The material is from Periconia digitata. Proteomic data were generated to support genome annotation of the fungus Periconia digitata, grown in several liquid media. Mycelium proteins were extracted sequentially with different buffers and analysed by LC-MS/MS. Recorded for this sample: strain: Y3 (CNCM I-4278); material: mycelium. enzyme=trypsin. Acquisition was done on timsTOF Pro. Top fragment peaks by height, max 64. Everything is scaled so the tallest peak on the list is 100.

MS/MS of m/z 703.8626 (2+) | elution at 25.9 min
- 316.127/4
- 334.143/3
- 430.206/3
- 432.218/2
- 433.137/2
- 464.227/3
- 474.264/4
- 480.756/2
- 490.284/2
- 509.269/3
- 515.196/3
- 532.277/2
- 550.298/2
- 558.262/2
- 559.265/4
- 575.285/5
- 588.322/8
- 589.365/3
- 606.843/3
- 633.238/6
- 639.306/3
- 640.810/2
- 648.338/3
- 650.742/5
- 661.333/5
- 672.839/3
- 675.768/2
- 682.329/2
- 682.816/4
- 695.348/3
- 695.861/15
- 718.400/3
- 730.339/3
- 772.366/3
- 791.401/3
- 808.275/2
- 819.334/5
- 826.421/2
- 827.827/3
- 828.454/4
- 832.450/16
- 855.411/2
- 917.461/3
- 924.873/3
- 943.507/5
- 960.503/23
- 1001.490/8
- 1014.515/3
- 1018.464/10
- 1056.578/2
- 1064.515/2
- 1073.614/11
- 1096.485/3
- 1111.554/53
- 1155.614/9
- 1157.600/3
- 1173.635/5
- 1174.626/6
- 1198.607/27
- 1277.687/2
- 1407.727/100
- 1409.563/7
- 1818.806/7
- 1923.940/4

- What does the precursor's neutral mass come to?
  1405.711 Da, i.e. (m/z − 1.00728) × 2.

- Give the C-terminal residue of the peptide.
  Arginine [R].

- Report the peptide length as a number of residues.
  The peptide has 12 residues.

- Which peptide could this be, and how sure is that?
  MTTLQNEVTTLR (prob. 99%)

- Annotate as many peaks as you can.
  b(3)-H2O	316.127
b(3)	334.143
y(8)^2	480.756
b(5)-NH3	558.262
b(5)	575.285
y(5)	589.365
precursor-NH3^2	695.348
y(6)	718.400
y(7)	832.450
y(8)	960.503
y(9)-NH3	1056.578
y(9)	1073.614
y(10)-NH3	1157.600
y(10)	1174.626

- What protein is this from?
  C2H2-type domain-containing protein (PDIGIT_LOCUS14679, A0A9W4XZ65), residues 576 to 587.

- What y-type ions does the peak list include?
  y5, y6, y7, y8, y9 and y10.

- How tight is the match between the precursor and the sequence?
  From the calculated m/z, 703.8690, an error of -9.1 ppm follows.